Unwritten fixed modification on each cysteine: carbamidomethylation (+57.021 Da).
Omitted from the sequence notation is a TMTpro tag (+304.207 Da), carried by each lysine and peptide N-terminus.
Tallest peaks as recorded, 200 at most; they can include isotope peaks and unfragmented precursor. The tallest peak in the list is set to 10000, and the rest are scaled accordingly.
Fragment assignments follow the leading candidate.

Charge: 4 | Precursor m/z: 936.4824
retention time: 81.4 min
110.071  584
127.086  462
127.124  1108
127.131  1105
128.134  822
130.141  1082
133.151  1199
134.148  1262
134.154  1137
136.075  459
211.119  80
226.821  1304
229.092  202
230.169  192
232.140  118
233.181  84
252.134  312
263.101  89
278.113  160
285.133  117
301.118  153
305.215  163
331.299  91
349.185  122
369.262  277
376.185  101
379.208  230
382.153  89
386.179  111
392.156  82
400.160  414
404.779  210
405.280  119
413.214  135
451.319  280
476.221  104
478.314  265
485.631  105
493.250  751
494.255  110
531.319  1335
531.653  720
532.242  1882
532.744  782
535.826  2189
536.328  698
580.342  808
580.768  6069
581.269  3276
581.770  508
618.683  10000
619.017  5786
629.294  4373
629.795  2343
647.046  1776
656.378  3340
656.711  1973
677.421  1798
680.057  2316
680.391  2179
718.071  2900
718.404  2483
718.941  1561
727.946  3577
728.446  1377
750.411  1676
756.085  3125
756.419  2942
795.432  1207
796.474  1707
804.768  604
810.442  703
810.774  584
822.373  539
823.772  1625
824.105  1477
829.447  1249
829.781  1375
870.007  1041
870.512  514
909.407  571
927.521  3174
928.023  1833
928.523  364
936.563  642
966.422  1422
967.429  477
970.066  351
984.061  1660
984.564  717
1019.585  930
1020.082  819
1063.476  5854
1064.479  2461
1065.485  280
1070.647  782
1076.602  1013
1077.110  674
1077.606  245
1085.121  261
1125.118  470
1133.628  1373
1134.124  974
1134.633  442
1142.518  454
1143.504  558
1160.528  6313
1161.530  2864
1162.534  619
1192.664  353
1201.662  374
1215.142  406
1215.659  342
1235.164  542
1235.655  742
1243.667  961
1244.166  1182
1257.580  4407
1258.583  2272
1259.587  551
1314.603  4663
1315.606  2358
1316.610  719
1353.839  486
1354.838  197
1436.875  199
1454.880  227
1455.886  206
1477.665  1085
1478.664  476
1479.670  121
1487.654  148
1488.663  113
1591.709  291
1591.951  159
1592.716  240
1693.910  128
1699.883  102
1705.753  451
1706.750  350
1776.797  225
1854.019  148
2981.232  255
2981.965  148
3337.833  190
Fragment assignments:
- y_2, 232.140
- y_3, 379.208
- y_4, 493.250
- y_7, 822.373
- y_8, 909.407
- y_9, 966.422
- y_10, 1063.476
- y_10++, 532.242
- y_11, 1160.528
- y_11++, 580.768
- y_12, 1257.580
- y_12++, 629.294
- y_13, 1314.603
- y_14, 1477.665
- y_15, 1591.709
- y_16, 1705.753
- y_17, 1776.797
- b_1++, 369.262
- b_2++, 404.779
- b_3++, 478.314
- b_4, 1070.647
- b_4++, 535.826
- b_7, 1353.839
- b_7++, 677.421
- b_8, 1454.880
- b_8++, 727.946
- b_9, 1591.951
- b_9++, 796.474
- b_9+++, 531.319
- b_10++, 870.007
- b_10+++, 580.342
- b_11++, 927.521
- b_11+++, 618.683
- b_12++, 984.061
- b_12+++, 656.378
- b_13++, 1019.585
- b_13+++, 680.057
- b_14++, 1076.602
- b_14+++, 718.071
- b_15++, 1133.628
- b_15+++, 756.085
- b_16+++, 810.442
- b_17++, 1243.667
- b_17+++, 829.447
- y_4-NH3, 476.221
- y_11-H2O, 1142.518
- y_11-NH3, 1143.504
- b_8-H2O, 1436.875
- b_8-H2O++, 718.941
- b_15-NH3++, 1125.118
- b_17-NH3++, 1235.164
- int(NN), 229.092
- int(GPP), 252.134
- int(FD), 263.101
- int(NY), 278.113
- int(HF), 285.133
- int(GPPP), 349.185
- int(FDL), 376.185
- int(THF), 386.179
- int(NNY), 392.156
- int(HFD), 400.160
- int(LANN), 413.214
- immonium H, 110.071
- immonium Y, 136.075
- cleaved tag, 305.215
- tag reporter, 127.124
- tag reporter, 127.131
- tag reporter, 128.134
- tag reporter, 130.141
- tag reporter, 133.151
- tag reporter, 134.148
- tag reporter, 134.154
- b_2++ 13C, 405.280
- y_4 13C, 494.255
- b_9+++ 13C, 531.653
- y_10++ 13C, 532.744
- b_4++ 13C, 536.328
- y_11++ 13C, 581.269
- y_11++ 13C2, 581.770
- b_11+++ 13C, 619.017
- y_12++ 13C, 629.795
- b_12+++ 13C, 656.711
- b_13+++ 13C, 680.391
- b_14+++ 13C, 718.404
- b_8++ 13C, 728.446
- b_15+++ 13C, 756.419
- b_16+++ 13C, 810.774
- b_17+++ 13C, 829.781
- b_10++ 13C, 870.512
- b_11++ 13C, 928.023
- b_11++ 13C2, 928.523
- y_9 13C, 967.429
- b_12++ 13C, 984.564
- b_13++ 13C, 1020.082
- y_10 13C, 1064.479
- y_10 13C2, 1065.485
- b_14++ 13C, 1077.110
- b_14++ 13C2, 1077.606
- b_15++ 13C, 1134.124
- b_15++ 13C2, 1134.633
- y_11 13C, 1161.530
- y_11 13C2, 1162.534
- b_17-NH3++ 13C, 1235.655
- b_17++ 13C, 1244.166
- y_12 13C, 1258.583
- y_12 13C2, 1259.587
- y_13 13C, 1315.606
- y_13 13C2, 1316.610
- b_7 13C, 1354.838
- b_8 13C, 1455.886
- y_14 13C, 1478.664
- y_14 13C2, 1479.670
- y_15 13C, 1592.716
- y_16 13C, 1706.750
Suggested sequence: KAFDLGITHFDLANNYGPPPGSAEENFGR
Estimated confidence: 0.99
Modifications: only the fixed ones; Elemental formula: C157[13C]14H254N40[15N]4O50; Intensity explained: 91%; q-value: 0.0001

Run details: The digest was prepared with trypsin. The instrument used was Orbitrap Fusion Lumos.